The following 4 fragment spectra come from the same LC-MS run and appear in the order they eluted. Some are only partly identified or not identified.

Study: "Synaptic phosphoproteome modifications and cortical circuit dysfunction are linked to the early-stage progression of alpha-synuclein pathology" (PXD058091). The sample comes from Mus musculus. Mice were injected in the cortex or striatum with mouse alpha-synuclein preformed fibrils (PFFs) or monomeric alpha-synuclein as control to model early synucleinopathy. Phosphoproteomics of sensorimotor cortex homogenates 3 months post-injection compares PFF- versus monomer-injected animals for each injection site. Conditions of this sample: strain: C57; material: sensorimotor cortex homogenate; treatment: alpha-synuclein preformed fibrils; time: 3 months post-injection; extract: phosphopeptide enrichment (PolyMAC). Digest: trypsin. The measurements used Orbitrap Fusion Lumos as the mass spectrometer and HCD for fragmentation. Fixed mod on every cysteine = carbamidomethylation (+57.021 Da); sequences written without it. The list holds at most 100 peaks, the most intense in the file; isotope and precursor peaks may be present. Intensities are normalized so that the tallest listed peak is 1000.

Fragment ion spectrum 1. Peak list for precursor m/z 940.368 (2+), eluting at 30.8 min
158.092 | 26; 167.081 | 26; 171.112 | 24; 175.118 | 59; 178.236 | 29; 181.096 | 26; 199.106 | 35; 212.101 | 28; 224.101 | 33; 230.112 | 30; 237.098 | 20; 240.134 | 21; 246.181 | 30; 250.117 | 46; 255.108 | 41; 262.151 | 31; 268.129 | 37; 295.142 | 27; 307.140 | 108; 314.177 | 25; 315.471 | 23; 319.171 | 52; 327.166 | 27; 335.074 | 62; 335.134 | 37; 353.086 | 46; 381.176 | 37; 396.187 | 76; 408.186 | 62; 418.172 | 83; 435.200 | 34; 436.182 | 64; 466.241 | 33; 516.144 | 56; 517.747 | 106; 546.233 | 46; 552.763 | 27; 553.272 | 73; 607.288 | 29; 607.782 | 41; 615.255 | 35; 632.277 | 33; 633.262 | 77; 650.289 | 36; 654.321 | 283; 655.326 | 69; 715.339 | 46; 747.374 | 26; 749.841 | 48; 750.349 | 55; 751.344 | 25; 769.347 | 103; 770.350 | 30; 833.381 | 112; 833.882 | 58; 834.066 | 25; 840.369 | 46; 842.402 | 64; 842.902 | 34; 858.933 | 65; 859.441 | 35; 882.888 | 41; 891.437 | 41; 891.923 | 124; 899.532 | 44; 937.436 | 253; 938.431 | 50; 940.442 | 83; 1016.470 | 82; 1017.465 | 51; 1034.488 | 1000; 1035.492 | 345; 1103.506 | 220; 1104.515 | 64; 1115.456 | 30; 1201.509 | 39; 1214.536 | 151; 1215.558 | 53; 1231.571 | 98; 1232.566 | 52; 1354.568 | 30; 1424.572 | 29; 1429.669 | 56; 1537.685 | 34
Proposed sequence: QGS(ph)PTQS(ph)PPADTSFGSR
Confidence: very high
Lower-ranked matches: -
Formula: C71H112N22O34P2 | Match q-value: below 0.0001 | From protein: Regulating synaptic membrane exocytosis protein 1 (Rims1, Q99NE5) | Position in protein: 1021-1037 | Organism: Mus musculus
Matched peaks: 158.09 a2 | 171.11 internal PT-CO | 175.12 y1 | 181.10 internal PT-H2O | 199.11 internal PT | 212.10 internal TQ-H2O | 230.11 internal TQ | 255.11 b3-H3PO4 | 262.15 y2 | 319.17 y3 | 327.17 internal PTQ | 335.07 b3-H2O | 353.09 b3 | 381.18 internal PPAD | 466.24 y4 | 517.75 y10++ | 553.27 y5 | 654.32 y6 | 655.33 y6 isotope | 715.34 y14-H3PO4++ | 769.35 y7 | 770.35 y7 isotope | 937.44 y9 | 938.43 y9 isotope | 1016.47 y10-H2O | 1017.47 y10-H2O isotope | 1034.49 y10 | 1035.49 y10 isotope | 1103.51 y11-H3PO4 | 1104.52 y11-H3PO4 isotope | 1231.57 y12-H3PO4 | 1232.57 y12-H3PO4 isotope | 1429.67 y14-H3PO4

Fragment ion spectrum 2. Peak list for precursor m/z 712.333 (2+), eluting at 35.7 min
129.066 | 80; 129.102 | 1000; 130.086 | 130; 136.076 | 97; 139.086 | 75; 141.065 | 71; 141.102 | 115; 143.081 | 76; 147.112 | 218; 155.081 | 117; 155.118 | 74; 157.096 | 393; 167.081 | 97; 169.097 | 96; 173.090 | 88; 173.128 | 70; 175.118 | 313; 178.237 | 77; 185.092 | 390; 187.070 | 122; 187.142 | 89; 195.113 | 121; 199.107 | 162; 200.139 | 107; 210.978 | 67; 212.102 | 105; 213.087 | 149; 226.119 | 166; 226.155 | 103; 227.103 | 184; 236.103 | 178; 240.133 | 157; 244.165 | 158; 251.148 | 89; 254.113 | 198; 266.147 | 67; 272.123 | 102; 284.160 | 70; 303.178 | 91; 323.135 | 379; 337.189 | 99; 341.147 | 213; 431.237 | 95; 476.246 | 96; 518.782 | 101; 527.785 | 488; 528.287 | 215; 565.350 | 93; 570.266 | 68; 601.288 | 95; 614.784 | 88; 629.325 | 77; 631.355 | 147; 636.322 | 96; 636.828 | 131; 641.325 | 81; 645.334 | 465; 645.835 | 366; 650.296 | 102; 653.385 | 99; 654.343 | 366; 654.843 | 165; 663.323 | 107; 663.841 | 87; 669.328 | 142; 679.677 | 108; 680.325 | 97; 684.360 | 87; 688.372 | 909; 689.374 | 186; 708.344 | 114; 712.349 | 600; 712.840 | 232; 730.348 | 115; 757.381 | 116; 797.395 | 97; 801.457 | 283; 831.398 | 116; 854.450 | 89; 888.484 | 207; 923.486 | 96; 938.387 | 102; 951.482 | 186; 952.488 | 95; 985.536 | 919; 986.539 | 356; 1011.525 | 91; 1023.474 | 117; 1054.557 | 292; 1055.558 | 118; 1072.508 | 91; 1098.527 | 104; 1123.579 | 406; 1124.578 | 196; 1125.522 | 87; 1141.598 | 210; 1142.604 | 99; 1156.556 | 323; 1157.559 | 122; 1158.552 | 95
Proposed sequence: SPSS(ph)PSLGSLQQR
Confidence: very high
Lower-ranked matches: -
Formula: C55H95N18O24P | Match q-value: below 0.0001 | From protein: CAP-Gly domain-containing linker protein 3 (Clip3, B9EHT4) | Position in protein: 399-411 | Organism: Mus musculus
Matched peaks: 157.10 a2 | 167.08 b2-H2O | 175.12 y1 | 185.09 b2 | 254.11 b3-H2O | 272.12 b3 | 303.18 y2 | 341.15 b4-H3PO4 | 431.24 y3 | 527.79 y10-H3PO4++ | 528.29 y10-H3PO4++ isotope | 631.36 y5 | 688.37 y6 | 689.37 y6 isotope | 801.46 y7 | 888.48 y8 | 985.54 y9 | 986.54 y9 isotope | 1054.56 y10-H3PO4 | 1055.56 y10-H3PO4 isotope | 1141.60 y11-H3PO4 | 1142.60 y11-H3PO4 isotope

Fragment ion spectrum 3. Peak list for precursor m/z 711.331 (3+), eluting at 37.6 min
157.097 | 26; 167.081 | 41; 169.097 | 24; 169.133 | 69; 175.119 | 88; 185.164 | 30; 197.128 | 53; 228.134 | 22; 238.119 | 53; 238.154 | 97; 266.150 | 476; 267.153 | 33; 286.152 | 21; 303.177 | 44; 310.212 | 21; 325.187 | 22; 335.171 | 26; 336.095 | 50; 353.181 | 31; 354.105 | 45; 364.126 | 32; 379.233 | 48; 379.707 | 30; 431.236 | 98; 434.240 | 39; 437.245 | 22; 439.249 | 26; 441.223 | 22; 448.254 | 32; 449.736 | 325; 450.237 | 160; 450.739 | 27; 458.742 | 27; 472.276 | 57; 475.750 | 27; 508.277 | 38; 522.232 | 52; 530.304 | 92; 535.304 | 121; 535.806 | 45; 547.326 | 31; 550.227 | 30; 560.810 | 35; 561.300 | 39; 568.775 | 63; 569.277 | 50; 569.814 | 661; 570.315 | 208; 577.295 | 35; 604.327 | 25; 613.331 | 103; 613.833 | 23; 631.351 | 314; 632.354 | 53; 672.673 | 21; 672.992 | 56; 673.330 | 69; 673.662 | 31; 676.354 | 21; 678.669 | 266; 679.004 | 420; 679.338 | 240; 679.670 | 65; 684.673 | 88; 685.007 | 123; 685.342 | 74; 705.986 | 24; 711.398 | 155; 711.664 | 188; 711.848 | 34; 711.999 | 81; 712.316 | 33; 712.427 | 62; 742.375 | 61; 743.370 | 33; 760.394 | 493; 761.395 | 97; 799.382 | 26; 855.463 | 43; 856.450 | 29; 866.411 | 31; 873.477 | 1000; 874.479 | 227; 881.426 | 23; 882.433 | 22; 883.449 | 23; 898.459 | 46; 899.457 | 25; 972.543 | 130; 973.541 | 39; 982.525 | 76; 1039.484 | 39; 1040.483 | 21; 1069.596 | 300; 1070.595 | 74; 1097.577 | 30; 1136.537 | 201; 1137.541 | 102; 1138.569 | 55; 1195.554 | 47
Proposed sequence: RGPQYRAS(ph)PPAESMSVYR
Confidence: high
Lower-ranked matches: -
Formula: C88H139N28O30PS | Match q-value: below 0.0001 | From protein: Protein TANC2 (Tanc2, A2A690) | Position in protein: 1542-1559 | Organism: Mus musculus
Matched peaks: 175.12 y1 | 379.71 b6++ | 437.25 y3 | 439.25 b4 | 449.74 b8-H3PO4++ | 450.24 b8-H3PO4++ isotope | 450.74 b8-H3PO4++ 2nd isotope | 568.78 y10++ | 569.28 y10++ isotope | 678.67 parent-H3PO4+++ | 679.00 parent-H3PO4+++ isotope | 679.34 parent-H3PO4+++ 2nd isotope | 679.67 parent-H3PO4+++ 3rd isotope | 799.38 b15-H3PO4++ | 898.46 b8-H3PO4 | 899.46 b8-H3PO4 isotope | 1039.48 y9 | 1040.48 y9 isotope | 1136.54 y10 | 1137.54 y10 isotope

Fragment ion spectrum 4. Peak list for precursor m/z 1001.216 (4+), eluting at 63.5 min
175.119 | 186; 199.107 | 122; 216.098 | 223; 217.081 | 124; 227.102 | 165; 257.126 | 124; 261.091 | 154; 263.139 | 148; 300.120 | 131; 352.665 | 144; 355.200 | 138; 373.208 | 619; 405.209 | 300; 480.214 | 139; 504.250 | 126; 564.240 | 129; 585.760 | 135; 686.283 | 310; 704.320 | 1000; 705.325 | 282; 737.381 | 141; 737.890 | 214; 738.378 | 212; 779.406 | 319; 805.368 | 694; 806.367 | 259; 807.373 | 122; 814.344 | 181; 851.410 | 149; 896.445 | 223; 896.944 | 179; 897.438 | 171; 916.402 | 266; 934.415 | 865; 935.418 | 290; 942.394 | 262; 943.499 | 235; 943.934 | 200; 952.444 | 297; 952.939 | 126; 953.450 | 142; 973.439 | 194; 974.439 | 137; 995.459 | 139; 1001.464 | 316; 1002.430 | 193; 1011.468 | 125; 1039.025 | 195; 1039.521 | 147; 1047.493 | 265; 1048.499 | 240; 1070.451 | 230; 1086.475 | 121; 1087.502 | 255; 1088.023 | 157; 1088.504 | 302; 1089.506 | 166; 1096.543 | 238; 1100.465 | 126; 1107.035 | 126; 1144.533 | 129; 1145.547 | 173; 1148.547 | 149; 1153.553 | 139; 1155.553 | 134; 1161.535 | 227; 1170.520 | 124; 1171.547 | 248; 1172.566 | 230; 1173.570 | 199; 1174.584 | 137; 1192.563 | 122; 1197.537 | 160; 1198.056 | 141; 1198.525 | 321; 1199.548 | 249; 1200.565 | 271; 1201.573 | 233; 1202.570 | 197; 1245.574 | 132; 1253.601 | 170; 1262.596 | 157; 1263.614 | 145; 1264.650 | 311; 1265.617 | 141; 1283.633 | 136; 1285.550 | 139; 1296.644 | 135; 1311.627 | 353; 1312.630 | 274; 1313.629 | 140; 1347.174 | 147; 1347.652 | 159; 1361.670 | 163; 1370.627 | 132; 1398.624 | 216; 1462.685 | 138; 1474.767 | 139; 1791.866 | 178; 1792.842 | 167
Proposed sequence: GIMEPPNRDTSLPKGDT(ph)PPPETITDTNLETPSDTER
Confidence: moderate
Lower-ranked matches: GIMEPPNRDTS(ph)LPKGDTPPPETITDTNLETPSDTER (very low); GIMEPPNRDT(ph)SLPKGDTPPPETITDTNLETPSDTER (very low)
These differ only in where the modification sits.
From protein: Capping protein inhibiting regulator of actin like (Cracdl, E9Q3M9) | Position in protein: 644-679 | Organism: Mus musculus
Matched peaks, assuming the first: 175.12 y1 | 300.12 internal PSD | 352.67 y6++ | 405.21 y3 | 704.32 y6 | 705.33 y6 isotope | 805.37 y7 | 806.37 y7 isotope | 807.37 y7 2nd isotope | 896.45 b17-H3PO4++ | 896.94 b17-H3PO4++ isotope | 897.44 b17-H3PO4++ 2nd isotope | 916.40 y8-H2O | 934.42 y8 | 935.42 y8 isotope | 1047.49 y9 | 1048.50 y9 isotope | 1088.50 y29+++ | 1161.54 y10 | 1197.54 b22-NH3++ | 1262.60 y11 | 1283.63 a12 | 1311.63 b12 | 1312.63 b12 isotope | 1313.63 b12 2nd isotope | 1370.63 b25++ | 1791.87 b17-H3PO4